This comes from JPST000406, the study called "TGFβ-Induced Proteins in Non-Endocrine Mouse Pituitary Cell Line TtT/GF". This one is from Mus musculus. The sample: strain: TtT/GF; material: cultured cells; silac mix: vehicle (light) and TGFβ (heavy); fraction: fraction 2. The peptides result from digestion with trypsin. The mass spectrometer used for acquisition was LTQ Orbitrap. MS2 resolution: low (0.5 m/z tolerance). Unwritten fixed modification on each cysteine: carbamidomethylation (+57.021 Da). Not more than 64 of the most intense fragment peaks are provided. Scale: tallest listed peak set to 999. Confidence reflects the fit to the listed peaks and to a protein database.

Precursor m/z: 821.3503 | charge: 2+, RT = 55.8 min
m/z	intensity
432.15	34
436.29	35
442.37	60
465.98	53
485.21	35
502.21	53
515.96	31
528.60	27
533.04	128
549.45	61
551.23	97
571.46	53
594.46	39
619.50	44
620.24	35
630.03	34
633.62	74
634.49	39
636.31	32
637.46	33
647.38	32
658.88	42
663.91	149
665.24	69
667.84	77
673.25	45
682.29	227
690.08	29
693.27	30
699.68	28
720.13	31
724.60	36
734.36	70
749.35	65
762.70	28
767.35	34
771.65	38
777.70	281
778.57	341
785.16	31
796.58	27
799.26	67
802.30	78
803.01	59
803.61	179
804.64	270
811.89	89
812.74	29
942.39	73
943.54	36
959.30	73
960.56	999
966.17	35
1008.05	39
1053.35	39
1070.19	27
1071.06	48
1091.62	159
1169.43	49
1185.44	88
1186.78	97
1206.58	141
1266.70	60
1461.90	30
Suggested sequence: SGYQDMPEYENFR[+6.0201]
Confidence in the match: 0.99
PTMs: a heavy SILAC label on R13
Precursor mass error: -0.7 ppm
Matched intensity: 45%
Bonds covered: 9 of 12
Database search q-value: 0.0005
Source protein: Protein transport protein Sec23A (Sec23a, Q01405)
Protein positions: 670-682
Organism: Mus musculus
Measured neutral mass: 1640.686 Da
Order not shown by the fragments: P7-E8, N11-R13
Fragment assignments:
432.15	34	n/a
436.29	35	b(4)
442.37	60	y(3)
465.98	53	n/a
485.21	35	n/a
502.21	53	n/a
515.96	31	n/a
528.60	27	n/a
533.04	128	n/a
549.45	61	n/a
551.23	97	b(5)
571.46	53	y(4)
594.46	39	n/a
619.50	44	n/a
620.24	35	n/a
630.03	34	n/a
633.62	74	n/a
634.49	39	n/a
636.31	32	n/a
637.46	33	n/a
647.38	32	n/a
658.88	42	n/a
663.91	149	n/a
665.24	69	b(6)-NH3
667.84	77	y(10)(2+)
673.25	45	n/a
682.29	227	b(6)
690.08	29	n/a
693.27	30	n/a
699.68	28	n/a
720.13	31	n/a
724.60	36	n/a
734.36	70	y(5)
749.35	65	y(11)(2+)
762.70	28	n/a
767.35	34	n/a
771.65	38	n/a
777.70	281	y(12)(2+)
778.57	341	n/a
785.16	31	n/a
796.58	27	n/a
799.26	67	n/a
802.30	78	n/a
803.01	59	n/a
803.61	179	n/a
804.64	270	n/a
811.89	89	precursor-H2O(2+)
812.74	29	n/a
942.39	73	n/a
943.54	36	n/a
959.30	73	n/a
960.56	999	y(7)
966.17	35	n/a
1008.05	39	n/a
1053.35	39	b(9)-H2O
1070.19	27	n/a
1071.06	48	n/a
1091.62	159	y(8)
1169.43	49	n/a
1185.44	88	n/a
1186.78	97	n/a
1206.58	141	y(9)
1266.70	60	n/a
1461.90	30	n/a